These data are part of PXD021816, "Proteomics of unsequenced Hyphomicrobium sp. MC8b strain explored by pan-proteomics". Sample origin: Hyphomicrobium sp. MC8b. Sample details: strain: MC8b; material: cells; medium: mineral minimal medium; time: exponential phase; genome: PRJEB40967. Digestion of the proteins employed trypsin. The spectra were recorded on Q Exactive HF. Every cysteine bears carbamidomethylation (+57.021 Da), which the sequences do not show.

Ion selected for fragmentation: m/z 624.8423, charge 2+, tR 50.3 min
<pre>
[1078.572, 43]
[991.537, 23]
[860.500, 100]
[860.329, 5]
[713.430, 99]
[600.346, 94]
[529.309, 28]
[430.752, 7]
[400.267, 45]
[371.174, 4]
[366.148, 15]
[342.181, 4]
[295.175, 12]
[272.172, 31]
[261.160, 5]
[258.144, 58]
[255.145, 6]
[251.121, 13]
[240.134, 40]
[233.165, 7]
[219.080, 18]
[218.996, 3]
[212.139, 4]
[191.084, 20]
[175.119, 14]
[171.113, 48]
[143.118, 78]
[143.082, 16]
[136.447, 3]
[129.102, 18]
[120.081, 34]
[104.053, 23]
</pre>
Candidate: GLSMFLAEKPR (0.50) or GLSMFIAEKPR (0.50)
I/L variants: identical fragment masses.
Observed mass: 1247.670 Da
Assigned peaks under the best match: y1 (175.12), y2 (272.17), y3 (400.27), y4 (529.31), y5 (600.35), y6 (713.43), y7 (860.50), y7²⁺ (430.75), y8 (991.54), y9 (1078.57), b2 (171.11), b3 (258.14), y2-NH3 (255.15), b3-H2O (240.13), b4-H2O (371.17), a2 (143.12), int SM-CO (191.08), int SM (219.08), int FL-CO (233.17), int FL (261.16), int SMF (366.15), imm. M (104.05), imm. F (120.08)